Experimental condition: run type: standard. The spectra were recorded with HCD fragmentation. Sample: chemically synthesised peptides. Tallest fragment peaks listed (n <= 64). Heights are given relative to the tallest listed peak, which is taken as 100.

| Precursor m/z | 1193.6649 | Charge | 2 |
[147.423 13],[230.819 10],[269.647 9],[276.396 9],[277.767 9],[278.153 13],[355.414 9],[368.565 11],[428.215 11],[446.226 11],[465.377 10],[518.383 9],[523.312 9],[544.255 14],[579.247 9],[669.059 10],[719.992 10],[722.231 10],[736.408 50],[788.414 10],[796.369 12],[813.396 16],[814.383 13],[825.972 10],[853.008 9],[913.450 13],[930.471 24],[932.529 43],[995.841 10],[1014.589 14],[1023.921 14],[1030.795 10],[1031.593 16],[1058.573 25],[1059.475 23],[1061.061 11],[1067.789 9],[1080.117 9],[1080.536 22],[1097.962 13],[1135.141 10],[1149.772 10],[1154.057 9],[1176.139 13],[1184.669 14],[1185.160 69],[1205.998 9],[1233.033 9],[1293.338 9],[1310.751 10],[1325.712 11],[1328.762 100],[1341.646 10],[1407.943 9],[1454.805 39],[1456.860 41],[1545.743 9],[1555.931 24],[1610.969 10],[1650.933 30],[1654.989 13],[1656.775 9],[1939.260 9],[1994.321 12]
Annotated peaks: 278.153 = y2 | 544.255 = b5 | 736.408 = y6 | 813.396 = b8-H2O | 814.383 = b8-NH3 | 825.972 = b16²⁺ | 913.450 = b9-NH3 | 930.471 = b9 | 932.529 = y8 | 1014.589 = y19²⁺ | 1031.593 = y9 | 1058.573 = b10 | 1080.117 = y20²⁺ | 1184.669 = p-H2O²⁺ | 1185.160 = p-NH3²⁺ | 1310.751 = y12-H2O | 1328.762 = y12 | 1454.805 = b14 | 1456.860 = y13 | 1555.931 = y14 | 1650.933 = b16 | 1654.989 = y15
Best match: NLMNASTVVKPSIVPVPFTIMK [99%]
Modifications: none | Elemental formula: C109H184N26O29S2 | Calculated mass: 2385.3164 Da | Share of listed intensity explained: 57% | Bonds covered: 11 of 21 | Measured neutral mass: 2385.315 Da